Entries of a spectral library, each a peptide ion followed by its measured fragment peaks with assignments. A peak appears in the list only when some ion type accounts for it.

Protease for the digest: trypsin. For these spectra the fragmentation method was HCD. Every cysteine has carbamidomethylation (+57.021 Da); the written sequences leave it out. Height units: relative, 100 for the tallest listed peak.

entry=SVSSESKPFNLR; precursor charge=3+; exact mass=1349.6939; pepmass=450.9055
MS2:
102.0554 [16] (imm(E))
120.0810 [4] (imm(F))
147.0763 [8] (int SS-CO)
157.0609 [7] (int SS-H2O)
158.0921 [2] (y1-NH3)
159.1128 [100] (a2)
175.0713 [7] (int SS)
175.1190 [12] (y1)
187.1076 [12] (b2)
189.0869 [4] (int SE-CO)
198.1241 [5] (int SK-H2O)
199.0716 [4] (int SE-H2O)
216.1342 [15] (int SK)
217.0816 [4] (int SE)
286.1031 [7] (int SSE-H2O)
288.2034 [2] (y2)
304.1129 [3] (int SSE)
323.6852 [3] (y5^2)
359.1726 [4] (int PFN)
402.2459 [3] (y3)
549.3158 [4] (y4)
629.3417 [5] (y5-NH3)
646.3668 [52] (y5)
774.4622 [5] (y6)
861.4929 [7] (y7)
990.5333 [2] (y8)
//
Reliability: 99%